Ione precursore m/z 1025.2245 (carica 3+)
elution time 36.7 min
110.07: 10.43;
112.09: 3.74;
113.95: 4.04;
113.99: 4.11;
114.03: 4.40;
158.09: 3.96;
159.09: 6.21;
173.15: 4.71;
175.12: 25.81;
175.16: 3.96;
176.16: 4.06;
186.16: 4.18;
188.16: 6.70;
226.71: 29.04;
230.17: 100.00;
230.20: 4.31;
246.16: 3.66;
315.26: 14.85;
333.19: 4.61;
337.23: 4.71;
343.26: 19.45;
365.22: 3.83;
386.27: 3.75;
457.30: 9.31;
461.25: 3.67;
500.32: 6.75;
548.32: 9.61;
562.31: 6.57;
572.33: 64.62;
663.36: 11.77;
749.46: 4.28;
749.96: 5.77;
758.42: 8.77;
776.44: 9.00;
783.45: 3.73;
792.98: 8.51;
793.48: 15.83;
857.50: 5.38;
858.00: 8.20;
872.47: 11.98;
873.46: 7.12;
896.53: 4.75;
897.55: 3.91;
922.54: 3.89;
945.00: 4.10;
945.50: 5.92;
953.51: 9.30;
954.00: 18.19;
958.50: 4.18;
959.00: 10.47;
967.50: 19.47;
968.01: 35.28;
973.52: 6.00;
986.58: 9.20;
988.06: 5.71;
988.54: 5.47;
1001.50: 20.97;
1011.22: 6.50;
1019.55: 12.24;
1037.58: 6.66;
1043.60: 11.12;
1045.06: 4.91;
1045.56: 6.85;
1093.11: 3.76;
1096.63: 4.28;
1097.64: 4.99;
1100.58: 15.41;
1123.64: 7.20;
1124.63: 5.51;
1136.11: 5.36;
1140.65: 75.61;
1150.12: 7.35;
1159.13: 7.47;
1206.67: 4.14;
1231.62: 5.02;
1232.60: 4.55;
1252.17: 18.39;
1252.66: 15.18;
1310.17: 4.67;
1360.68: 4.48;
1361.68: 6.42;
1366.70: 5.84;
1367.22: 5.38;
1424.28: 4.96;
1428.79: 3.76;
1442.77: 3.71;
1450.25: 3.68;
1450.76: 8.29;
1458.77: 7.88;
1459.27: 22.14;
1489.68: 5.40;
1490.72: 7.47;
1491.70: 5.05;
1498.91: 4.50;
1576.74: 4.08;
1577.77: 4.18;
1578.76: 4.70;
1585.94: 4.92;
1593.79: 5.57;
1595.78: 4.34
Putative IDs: {"[+229.1629]-LNDWNEVMEESK[+229.1629]PGPLLTTQSAR": "almost certain"}
Formula: C128[13C]8H219N33[15N]2O43S
Calculated mass: 3072.5956 Da
Backbone bonds with an ion: 21 of 22
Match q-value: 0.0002
Stretches of unproven order: P15-L16
Interpreted peaks: 175.12 (y1), 246.16 (y2), 333.19 (y3), 461.25 (y4), 562.31 (y5), 663.36 (y6), 776.44 (y7), 986.58 (y9), 1043.60 (y10), 1140.65 (y11), 749.46 (y12++), 792.98 (y13++), 857.50 (y14++), 343.26 (b1), 457.30 (b2), 572.33 (b3), 758.42 (b4), 872.47 (b5), 1001.50 (b6), 1100.58 (b7), 1231.62 (b8), 1360.68 (b9), 1489.68 (b10), 1576.74 (b11), 967.50 (b12++), 1450.25 (b22++), 158.09 (y1-NH3), 1123.64 (y11-NH3), 1093.11 (y18-NH3++), 1150.12 (y19-NH3++), 958.50 (b12-H2O++), 959.00 (b12-NH3++), 315.26 (a1), 973.52 (a6), 1019.55 (precursor-NH3+++), 365.22 (internal PGPL), 112.09 (immonium R-NH3), 159.09 (immonium W), 230.17 (intact tag), 749.96 (y12++ 13C), 793.48 (y13++ 13C), 858.00 (y14++ 13C), 873.46 (b5 13C), 968.01 (b12++ 13C), 1124.63 (y11-NH3 13C), 1232.60 (b8 13C), 1361.68 (b9 13C), 1450.76 (b22++ 13C)

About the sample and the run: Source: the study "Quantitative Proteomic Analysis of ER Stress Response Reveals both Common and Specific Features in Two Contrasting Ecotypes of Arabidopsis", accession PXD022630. Material from Arabidopsis thaliana was analysed. The study compares the proteome response to endoplasmic reticulum stress, induced by tunicamycin, in seedlings of two Arabidopsis ecotypes (Col and Ler) differing in stress sensitivity, with a bzip28 bzip60 double mutant in the Col background as a further control. Untreated and treated seedlings were analysed in three biological replicates using TMT isobaric labelling, so each run holds a mix of conditions. Conditions of this sample: material: whole seedlings. Digestion of the proteins employed trypsin. Note that the data were acquired on Q Exactive with HCD fragmentation.